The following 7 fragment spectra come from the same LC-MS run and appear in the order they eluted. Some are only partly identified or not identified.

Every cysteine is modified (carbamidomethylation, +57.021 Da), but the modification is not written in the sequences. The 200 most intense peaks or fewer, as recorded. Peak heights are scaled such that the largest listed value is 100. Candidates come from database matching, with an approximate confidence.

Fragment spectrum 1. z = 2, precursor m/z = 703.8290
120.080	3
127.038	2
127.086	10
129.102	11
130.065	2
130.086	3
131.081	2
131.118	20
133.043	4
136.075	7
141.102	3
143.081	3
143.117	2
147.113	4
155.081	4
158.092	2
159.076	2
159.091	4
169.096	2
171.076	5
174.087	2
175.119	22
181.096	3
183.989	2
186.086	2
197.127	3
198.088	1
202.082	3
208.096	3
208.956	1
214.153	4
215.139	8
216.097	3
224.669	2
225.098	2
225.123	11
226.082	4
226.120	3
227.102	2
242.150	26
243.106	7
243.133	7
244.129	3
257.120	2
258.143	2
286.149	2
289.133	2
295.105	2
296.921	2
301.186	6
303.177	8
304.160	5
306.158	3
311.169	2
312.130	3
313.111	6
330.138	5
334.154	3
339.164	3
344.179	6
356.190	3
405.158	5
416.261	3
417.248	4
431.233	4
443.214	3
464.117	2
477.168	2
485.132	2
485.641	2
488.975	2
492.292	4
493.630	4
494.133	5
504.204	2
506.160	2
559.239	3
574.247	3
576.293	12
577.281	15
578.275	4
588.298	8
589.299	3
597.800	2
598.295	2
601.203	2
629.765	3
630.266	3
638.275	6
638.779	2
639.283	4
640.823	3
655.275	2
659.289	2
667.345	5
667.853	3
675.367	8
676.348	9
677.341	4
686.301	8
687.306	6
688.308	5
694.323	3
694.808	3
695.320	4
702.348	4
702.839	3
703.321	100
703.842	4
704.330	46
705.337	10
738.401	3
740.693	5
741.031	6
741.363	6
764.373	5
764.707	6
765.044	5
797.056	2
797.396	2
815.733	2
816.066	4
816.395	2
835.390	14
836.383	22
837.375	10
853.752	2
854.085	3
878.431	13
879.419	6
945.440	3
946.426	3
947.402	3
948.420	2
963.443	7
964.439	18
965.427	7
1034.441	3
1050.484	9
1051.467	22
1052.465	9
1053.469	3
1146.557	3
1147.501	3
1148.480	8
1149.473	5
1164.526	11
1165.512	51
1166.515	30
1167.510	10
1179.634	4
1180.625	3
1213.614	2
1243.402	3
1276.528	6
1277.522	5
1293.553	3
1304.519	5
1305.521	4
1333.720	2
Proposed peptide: LQNSQCVCIQ[Deamidated]R - 60%; else LQNSQ[Deamidated]CVCIQR - 30%
The peaks do not settle the modification site.
Peaks accounted for, taking the likeliest candidate:
1165.512: y9
1166.515: y9 M+1
242.150: b2
836.383: y6
175.119: y1
1051.467: y8
964.439: y7
577.281: y4
225.123: b2-NH3
1167.510: y9 M+2
1052.465: y8 M+1
676.348: y5
1148.480: y9-NH3
1276.528: y10-NH3
638.275: y10-H2O++
1277.522: y10-NH3 M+1
304.160: y2
133.043: immonium C(cam)
695.320: parent-NH3++
214.153: a2
417.248: y3
356.190: b3
339.164: b3-NH3
947.402: y7-NH3
1034.441: y8-NH3
1293.553: y10
1053.469: y8 M+2
574.247: y9-H2O++
1147.501: y9-H2O
286.149: y2-H2O
638.779: y10-H2O++ M+1
158.092: y1-NH3

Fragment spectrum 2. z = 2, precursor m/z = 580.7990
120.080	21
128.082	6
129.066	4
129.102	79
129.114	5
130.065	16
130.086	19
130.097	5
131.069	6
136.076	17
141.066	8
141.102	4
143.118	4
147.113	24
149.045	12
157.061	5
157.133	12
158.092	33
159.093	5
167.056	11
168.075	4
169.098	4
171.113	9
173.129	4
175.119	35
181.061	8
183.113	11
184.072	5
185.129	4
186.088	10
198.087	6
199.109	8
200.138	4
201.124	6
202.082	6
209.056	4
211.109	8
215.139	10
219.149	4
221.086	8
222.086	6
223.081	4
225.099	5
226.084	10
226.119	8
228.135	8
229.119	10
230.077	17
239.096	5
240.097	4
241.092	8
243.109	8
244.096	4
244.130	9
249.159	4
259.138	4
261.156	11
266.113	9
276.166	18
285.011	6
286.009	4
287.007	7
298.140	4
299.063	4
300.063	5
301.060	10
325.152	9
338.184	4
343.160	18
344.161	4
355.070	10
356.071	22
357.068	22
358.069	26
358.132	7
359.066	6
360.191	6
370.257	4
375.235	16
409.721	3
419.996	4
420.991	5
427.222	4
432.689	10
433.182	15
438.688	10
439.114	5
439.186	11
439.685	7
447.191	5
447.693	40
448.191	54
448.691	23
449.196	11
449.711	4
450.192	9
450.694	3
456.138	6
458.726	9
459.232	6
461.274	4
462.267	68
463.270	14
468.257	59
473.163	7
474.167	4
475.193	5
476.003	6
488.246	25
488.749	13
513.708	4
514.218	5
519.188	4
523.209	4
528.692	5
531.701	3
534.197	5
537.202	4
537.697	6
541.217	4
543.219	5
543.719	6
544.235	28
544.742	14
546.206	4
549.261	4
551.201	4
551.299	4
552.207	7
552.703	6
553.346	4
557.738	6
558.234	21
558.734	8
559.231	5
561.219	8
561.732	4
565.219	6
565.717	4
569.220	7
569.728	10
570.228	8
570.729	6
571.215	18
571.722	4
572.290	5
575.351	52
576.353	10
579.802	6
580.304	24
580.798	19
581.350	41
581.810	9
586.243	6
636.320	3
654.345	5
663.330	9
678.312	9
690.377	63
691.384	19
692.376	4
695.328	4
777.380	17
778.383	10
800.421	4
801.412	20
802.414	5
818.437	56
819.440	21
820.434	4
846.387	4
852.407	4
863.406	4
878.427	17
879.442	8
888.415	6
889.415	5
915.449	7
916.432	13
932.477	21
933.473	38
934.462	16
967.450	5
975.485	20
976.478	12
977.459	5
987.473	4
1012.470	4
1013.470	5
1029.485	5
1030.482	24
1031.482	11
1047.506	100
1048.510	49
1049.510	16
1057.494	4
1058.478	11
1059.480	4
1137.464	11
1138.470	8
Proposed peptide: INN[Deamidated]QDISVTR - 90%; else IN[Deamidated]NQDISVTR - 5%
The peaks do not settle the modification site.
Peaks accounted for, taking the likeliest candidate:
1047.506: y9
462.267: y4
690.377: y6
818.437: y7
575.351: y5
1048.510: y9 M+1
175.119: y1
158.092: y1-NH3
1030.482: y9-NH3
819.440: y7 M+1
801.412: y7-NH3
691.384: y6 M+1
580.798: parent++
343.160: b3
276.166: y2
375.235: y3
1049.510: y9 M+2
463.270: y4 M+1
916.432: y8-NH3
1031.482: y9-NH3 M+1
576.353: y5 M+1
325.152: b3-H2O
458.726: y8-NH3++
228.135: b2
211.109: b2-NH3
473.163: internal-NN[Deamidated]QD
569.220: b5-NH3
915.449: y8-H2O
586.243: b5
459.232: y8-NH3++ M+1
159.093: y1-NH3 M+1
129.114: immonium R
572.290: parent-NH3++
802.414: y7-NH3 M+1
259.138: y2-NH3
474.167: internal-NN[Deamidated]QD M+1
800.421: y7-H2O
344.161: b3 M+1
200.138: a2
409.721: y7++

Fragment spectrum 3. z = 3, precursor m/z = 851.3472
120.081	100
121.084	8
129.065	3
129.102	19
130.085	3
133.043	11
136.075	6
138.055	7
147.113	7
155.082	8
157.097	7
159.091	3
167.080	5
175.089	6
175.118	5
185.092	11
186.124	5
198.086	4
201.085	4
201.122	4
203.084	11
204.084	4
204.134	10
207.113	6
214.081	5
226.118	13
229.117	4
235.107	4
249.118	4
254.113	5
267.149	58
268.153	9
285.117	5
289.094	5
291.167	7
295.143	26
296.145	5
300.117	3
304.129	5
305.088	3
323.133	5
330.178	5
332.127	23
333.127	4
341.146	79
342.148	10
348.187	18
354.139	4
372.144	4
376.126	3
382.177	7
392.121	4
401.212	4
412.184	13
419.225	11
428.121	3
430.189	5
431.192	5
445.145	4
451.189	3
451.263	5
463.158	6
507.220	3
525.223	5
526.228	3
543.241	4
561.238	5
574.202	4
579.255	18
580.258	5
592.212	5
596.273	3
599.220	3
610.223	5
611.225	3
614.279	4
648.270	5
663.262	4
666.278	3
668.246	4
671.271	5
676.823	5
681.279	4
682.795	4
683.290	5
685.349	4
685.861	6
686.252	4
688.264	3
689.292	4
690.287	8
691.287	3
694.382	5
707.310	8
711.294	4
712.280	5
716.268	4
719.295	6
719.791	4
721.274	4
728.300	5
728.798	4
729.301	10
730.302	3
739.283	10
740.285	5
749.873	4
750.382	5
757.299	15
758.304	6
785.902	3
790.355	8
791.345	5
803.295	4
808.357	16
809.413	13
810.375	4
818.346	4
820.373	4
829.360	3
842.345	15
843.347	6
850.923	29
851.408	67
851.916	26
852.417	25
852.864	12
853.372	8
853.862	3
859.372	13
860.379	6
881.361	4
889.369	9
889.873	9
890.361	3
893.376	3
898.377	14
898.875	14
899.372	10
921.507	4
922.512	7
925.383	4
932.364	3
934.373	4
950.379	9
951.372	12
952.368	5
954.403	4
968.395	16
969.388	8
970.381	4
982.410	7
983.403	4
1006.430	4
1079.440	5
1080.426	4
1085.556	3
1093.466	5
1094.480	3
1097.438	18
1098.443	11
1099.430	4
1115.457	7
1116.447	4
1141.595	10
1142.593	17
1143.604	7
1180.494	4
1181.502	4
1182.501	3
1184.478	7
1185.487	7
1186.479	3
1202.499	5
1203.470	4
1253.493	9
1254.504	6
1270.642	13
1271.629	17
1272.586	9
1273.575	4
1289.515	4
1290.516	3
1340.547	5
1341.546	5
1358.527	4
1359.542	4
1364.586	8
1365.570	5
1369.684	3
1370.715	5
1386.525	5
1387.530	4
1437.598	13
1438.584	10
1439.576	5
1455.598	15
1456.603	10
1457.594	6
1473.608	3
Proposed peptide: FFSSGCAPGADPSS[Dehydrated]SFCTQCAGSGK - 40%; else FFSSGCAPGADPS[Dehydrated]SSFCTQCAGSGK - 25%; else FFSSGCAPGADPSSS[Dehydrated]FCTQCAGSGK - 20%
The peaks do not settle the modification site.
Peaks accounted for, taking the likeliest candidate:
120.081: immonium F
341.146: internal-PGAD
267.149: a2
295.143: b2
129.102: y1-H2O
579.255: y6
1097.438: b11
348.187: y4
808.357: y8
968.395: y9
757.299: b7
1455.598: y14
898.875: y18++ M+1
898.377: y18++
226.118: internal-APG
951.372: y9-NH3
419.225: y5
1098.443: b11 M+1
133.043: immonium C(cam)
185.092: internal-PS
729.301: a7
204.134: y2
1456.603: y14 M+1
342.148: internal-PGAD M+1
899.372: y18++ M+2
739.283: b7-H2O
1438.584: y14-NH3
950.379: y9-H2O
889.873: y18-H2O++ M+1
268.153: a2 M+1
889.369: y18-H2O++
1253.493: y12-H2O
121.084: immonium F M+1
690.287: y7-NH3
155.082: internal-PG
790.355: y8-H2O
707.310: y7
157.097: internal-PS-CO
147.113: y1
1115.457: y10
382.177: b3
1185.487: y11-H2O M+1
291.167: y3
982.410: b10
1184.478: y11-H2O
719.295: y14-H2O++
1254.504: y12-H2O M+1
1457.594: y14 M+2
758.304: b7 M+1
207.113: internal-FS-CO
791.345: y8-NH3
330.178: y4-H2O
1079.440: b11-H2O
1341.546: y13-H2O M+1
1202.499: y11
580.258: y6 M+1
740.285: b7-H2O M+1
254.113: internal-PSS[Dehydrated]
186.124: y2-H2O
1340.547: y13-H2O
304.129: internal-S[Dehydrated]SF
561.238: y6-H2O
952.368: y9-NH3 M+1
728.300: y14++
296.145: b2 M+1
1439.576: y14-NH3 M+1
289.094: internal-QC
167.080: internal-PS-H2O
671.271: y13-NH3++
686.252: b6
728.798: y14++ M+1
235.107: internal-FS
1358.527: y13
719.791: y14-H2O++ M+1
925.383: y19-NH3++
668.246: b6-H2O
392.121: internal-SSGC
401.212: y5-H2O
1359.542: y13 M+1
730.302: a7 M+1
691.287: y7-NH3 M+1
376.126: internal-SGCA
129.065: internal-GA
130.085: y1-NH3
300.117: internal-DPS

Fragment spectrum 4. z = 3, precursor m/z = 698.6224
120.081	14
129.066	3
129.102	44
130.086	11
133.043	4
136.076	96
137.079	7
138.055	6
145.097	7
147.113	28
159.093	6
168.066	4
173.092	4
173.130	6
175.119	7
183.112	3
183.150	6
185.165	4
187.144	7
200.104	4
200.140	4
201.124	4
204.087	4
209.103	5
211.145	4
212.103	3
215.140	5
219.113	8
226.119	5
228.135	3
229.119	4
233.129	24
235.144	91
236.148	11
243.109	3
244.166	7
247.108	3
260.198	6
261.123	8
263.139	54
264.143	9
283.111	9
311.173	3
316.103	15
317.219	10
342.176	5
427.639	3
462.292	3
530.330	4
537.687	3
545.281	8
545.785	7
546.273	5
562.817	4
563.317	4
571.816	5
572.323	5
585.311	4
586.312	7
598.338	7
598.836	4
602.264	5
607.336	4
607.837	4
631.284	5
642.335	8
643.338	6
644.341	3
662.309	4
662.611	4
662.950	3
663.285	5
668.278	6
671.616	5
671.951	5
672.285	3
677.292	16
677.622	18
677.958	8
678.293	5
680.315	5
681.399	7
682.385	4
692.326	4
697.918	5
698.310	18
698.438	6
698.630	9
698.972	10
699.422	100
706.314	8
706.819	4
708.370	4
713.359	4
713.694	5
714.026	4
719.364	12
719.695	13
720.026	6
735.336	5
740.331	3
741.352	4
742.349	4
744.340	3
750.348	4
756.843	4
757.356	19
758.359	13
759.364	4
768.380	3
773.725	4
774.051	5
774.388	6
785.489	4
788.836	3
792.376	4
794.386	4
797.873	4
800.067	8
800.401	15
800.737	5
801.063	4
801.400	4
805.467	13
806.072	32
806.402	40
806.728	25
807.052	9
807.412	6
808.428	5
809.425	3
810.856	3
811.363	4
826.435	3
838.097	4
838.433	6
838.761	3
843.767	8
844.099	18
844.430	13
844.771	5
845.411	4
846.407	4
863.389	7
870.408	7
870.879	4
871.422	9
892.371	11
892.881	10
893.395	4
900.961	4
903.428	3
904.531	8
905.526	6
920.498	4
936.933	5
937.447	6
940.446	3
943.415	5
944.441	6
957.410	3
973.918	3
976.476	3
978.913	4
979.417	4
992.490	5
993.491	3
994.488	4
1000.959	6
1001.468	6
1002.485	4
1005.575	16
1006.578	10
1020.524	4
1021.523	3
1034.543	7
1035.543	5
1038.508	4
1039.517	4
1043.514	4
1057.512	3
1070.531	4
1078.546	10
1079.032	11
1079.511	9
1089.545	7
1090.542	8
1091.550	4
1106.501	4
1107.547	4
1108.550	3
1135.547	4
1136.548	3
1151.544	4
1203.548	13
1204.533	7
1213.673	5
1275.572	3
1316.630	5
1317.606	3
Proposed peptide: no reliable match

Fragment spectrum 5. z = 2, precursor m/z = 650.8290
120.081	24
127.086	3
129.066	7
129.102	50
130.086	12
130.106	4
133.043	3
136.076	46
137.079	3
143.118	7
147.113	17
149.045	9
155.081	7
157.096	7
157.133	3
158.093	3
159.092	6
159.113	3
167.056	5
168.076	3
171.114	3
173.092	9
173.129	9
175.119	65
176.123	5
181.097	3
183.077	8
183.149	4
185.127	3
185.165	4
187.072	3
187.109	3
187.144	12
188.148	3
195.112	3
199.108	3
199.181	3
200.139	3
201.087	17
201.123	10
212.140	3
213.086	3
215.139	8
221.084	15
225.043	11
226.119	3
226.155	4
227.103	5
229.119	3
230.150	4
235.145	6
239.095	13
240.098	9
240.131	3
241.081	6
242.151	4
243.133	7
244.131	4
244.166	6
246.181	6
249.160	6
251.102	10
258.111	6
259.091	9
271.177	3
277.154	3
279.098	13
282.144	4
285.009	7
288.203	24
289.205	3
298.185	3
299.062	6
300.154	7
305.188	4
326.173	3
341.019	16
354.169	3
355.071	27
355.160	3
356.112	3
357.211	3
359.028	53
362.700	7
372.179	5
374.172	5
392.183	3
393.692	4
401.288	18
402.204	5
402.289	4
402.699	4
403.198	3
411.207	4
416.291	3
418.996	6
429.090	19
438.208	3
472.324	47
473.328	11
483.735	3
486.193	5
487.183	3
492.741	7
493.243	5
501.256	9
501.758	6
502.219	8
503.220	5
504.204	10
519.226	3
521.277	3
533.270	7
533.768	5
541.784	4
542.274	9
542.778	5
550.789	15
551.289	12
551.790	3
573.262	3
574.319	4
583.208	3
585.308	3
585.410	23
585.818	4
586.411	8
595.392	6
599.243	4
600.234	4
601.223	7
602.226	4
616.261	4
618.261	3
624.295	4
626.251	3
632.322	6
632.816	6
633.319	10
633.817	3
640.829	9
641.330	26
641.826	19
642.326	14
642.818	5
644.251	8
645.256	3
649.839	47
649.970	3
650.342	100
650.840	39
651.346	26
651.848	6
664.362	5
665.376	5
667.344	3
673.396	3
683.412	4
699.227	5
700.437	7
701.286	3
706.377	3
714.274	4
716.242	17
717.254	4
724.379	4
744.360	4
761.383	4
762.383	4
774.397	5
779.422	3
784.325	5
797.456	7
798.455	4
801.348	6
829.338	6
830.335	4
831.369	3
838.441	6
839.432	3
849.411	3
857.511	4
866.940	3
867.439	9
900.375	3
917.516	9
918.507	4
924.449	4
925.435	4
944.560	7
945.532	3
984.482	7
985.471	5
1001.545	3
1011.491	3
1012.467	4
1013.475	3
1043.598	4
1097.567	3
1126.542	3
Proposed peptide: not identified

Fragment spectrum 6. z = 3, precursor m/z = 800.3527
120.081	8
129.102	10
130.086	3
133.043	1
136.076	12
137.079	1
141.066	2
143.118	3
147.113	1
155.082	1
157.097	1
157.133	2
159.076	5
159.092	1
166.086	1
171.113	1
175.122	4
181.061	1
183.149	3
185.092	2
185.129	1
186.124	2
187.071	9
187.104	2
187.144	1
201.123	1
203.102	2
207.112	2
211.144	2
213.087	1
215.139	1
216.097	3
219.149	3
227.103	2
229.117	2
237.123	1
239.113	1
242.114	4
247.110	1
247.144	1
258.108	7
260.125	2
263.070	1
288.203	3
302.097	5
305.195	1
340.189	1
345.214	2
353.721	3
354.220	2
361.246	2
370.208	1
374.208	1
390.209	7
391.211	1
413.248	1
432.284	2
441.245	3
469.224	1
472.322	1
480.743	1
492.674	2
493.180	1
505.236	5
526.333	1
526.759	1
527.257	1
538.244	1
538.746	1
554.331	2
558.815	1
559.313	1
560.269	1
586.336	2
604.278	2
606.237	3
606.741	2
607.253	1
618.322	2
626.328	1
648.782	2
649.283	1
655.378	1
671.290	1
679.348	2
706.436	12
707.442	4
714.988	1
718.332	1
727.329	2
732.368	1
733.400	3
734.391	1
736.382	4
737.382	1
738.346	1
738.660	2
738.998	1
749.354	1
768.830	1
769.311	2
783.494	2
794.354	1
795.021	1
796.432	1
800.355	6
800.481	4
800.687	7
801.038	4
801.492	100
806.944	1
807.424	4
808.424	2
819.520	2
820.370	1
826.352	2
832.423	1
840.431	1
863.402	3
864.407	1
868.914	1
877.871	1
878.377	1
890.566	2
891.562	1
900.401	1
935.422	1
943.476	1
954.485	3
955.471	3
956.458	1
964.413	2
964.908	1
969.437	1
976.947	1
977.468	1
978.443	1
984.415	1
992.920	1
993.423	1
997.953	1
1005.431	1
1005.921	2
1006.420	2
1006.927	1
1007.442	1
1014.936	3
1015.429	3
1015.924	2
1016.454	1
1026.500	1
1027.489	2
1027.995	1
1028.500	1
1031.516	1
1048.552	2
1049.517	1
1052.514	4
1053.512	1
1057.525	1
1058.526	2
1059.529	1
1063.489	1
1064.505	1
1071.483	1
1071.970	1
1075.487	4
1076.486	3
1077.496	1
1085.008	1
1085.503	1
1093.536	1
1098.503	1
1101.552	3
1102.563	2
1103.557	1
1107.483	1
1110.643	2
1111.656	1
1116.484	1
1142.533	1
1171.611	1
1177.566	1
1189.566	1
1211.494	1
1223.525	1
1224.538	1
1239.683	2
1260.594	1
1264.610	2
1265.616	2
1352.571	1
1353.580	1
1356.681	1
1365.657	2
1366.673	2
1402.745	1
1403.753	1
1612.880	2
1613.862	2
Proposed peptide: GEALTEETDVQLPDNMIDGSAR with a potassium ion in place of a proton (+37.956 Da) (unlocalised) - 90%
Peaks accounted for:
187.071: b2
390.209: y4
800.687: parent+++ M+1
258.108: b3
800.355: parent+++
159.076: a2
505.236: y5
1075.487: y10
175.122: y1
216.097: internal-GSA
1015.429: y18++ M+1
863.402: y8
1014.936: y18++
1076.486: y10 M+1
618.322: y6
1005.921: y18-H2O++
1006.420: y18-H2O++ M+1
1015.924: y18++ M+2
964.413: y17++
794.354: parent-H2O+++
1006.927: y18-H2O++ M+2
1077.496: y10 M+2
978.443: y9
749.354: y7
864.407: y8 M+1
391.211: y4 M+1
538.244: y10++
538.746: y10++ M+1
964.908: y17++ M+1
1071.483: y19++
1211.494: b11

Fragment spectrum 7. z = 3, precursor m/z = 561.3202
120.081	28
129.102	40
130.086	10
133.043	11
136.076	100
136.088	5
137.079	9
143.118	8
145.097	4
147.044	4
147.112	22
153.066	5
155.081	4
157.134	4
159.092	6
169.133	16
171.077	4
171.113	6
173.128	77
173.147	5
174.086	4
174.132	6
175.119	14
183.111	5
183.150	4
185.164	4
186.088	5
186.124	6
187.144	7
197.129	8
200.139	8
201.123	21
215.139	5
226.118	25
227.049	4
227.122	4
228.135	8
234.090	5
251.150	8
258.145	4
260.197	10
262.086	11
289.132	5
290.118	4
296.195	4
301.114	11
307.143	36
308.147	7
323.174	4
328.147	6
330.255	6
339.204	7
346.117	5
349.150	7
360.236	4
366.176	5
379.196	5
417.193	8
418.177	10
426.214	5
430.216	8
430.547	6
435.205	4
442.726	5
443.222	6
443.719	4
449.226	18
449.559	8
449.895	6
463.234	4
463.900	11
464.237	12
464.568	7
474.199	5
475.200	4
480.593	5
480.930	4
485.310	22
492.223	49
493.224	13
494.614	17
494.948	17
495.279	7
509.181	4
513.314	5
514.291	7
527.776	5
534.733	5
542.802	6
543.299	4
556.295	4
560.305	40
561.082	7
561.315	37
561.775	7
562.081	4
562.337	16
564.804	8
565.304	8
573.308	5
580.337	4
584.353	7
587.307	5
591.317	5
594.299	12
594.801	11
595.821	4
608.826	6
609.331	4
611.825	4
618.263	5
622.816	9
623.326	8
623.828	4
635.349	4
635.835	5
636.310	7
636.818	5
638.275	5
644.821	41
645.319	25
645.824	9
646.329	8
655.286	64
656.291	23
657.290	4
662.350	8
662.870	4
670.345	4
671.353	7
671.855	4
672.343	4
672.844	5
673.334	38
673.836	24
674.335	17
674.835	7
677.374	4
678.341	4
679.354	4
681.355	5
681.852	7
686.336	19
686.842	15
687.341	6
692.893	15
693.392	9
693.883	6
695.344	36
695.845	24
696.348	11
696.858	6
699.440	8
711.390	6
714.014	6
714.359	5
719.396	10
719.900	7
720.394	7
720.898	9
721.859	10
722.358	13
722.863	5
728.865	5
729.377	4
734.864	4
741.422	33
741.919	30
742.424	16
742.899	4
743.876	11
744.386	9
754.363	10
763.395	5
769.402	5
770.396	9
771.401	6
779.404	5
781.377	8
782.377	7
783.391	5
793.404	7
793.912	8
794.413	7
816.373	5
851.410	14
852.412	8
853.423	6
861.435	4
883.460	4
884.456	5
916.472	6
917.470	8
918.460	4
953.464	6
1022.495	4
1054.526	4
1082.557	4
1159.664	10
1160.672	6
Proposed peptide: TVPPQPLEVTLPQIK, carrying a sodium ion in place of a proton (+21.982 Da) at an undetermined site - 75%
Peaks accounted for:
173.128: a2
129.102: y1-H2O
741.422: y13++
741.919: y13++ M+1
147.112: y1
485.310: y4
201.123: b2
494.614: y13+++
494.948: y13+++ M+1
742.424: y13++ M+2
692.893: y12++
1159.664: y10
130.086: y1-NH3
260.197: y2
693.392: y12++ M+1
699.440: y6
495.279: y13+++ M+2
1160.672: y10 M+1
174.132: a2 M+1
183.111: b2-H2O
884.456: b8
580.337: y10++

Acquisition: The sample under study is from Dicentrarchus labrax. Sample details: material: blood serum. Cleaved with trypsin. The mass spectrometer was Orbitrap Exploris 480.